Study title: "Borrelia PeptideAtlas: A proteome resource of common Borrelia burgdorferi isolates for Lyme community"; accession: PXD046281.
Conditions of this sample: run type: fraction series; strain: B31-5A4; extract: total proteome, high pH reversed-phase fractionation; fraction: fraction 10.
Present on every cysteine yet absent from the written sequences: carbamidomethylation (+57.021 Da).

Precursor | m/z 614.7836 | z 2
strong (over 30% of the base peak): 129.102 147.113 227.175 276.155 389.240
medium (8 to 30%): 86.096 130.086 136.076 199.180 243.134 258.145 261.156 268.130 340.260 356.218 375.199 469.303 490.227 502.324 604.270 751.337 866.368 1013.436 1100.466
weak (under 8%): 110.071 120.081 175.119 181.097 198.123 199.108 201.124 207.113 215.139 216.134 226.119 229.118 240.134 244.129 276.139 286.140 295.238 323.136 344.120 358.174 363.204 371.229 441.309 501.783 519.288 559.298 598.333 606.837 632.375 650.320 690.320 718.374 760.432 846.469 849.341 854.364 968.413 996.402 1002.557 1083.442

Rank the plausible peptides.
KSFDFNN[Deamidated]NNK
Certainty: 0.98
Competing matches: -

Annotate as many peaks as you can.
y1 (147.11); y2 (261.16); y3 (375.20); y4 (490.23); y5 (604.27); y6 (751.34); y7 (866.37); y8 (1013.44); y9 (1100.47); b2 (216.13); b3 (363.20); b7 (854.36); b8 (968.41); y1-H2O (129.10); y1-NH3 (130.09); y2-NH3 (244.13); y3-NH3 (358.17); y7-NH3 (849.34); y8-NH3 (996.40); y9-NH3 (1083.44); b2-H2O (198.12); b2-NH3 (199.11); int NN[Deamidated]N (344.12); F immonium (120.08)

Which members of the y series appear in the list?
y1, y2, y3, y4, y5, y6, y7, y8 and y9.

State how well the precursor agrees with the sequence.
Theoretical m/z = 614.7833, thus error = +0.5 ppm.

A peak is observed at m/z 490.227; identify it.
m/z 490.227, ion y4, the last 4 residues (NNNK), charge 1+.

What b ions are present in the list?
b2, b3, b7 and b8.